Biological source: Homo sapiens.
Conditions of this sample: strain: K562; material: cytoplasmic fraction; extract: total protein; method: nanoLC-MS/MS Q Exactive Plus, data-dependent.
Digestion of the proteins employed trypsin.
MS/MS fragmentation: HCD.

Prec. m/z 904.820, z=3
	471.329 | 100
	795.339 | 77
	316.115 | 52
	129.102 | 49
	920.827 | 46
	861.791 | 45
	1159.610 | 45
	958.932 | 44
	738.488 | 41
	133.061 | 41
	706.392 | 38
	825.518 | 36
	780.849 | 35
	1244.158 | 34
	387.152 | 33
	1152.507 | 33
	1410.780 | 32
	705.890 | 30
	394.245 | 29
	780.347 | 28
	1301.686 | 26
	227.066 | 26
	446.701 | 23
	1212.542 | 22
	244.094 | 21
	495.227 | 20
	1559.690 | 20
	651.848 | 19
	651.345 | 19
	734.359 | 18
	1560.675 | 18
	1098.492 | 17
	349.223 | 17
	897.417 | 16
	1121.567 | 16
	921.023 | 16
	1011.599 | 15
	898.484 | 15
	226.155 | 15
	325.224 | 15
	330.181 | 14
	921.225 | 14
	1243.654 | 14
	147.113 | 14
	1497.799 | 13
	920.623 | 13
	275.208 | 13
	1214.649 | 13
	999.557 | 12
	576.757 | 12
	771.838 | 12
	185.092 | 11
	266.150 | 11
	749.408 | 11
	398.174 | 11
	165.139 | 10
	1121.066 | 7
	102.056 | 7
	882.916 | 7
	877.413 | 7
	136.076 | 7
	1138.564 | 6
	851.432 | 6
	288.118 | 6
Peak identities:
147.113,y1+ +K
275.208,y2+ +K
471.329,y4+ +PV
738.488,y7+ +PAV
825.518,y8+ +S
1011.599,y9+ +W
1410.780,y13+
705.890,y13++
1497.799,y14+ +S
749.408,y14++
1159.610,y22++
1243.654,y24++ +PA
861.791,y25+++ +P
226.155,b2+ +KP
394.245,b4+ +PA
999.557,b10+
1214.649,b12+ +SQ
1301.686,b13+ +S
651.345,b13++
1121.066,b22++
129.102,y1-H2O+
898.484,precursor-H2O+++
266.150,int PPA
325.224,int PVK
651.848,b13++ 13C
706.392,y13++ 13C
1121.567,b22++ 13C
1244.158,y24++ 13C
Sequence: KPPAPPSPVQSQSPSTNWSPAVPVKK selected as M+1 90%
Calculated monoisotopic mass: 2710.4442 Da; Bond coverage: 12 of 25; Protein match: Serine/arginine repetitive matrix protein 1 (SRRM1, Q8IYB3); Residues: 763-788; Order not fixed by the main ion series: P3-A4, P5-Q10, S11-Q12, P14-N17, P20-V22, P23-V24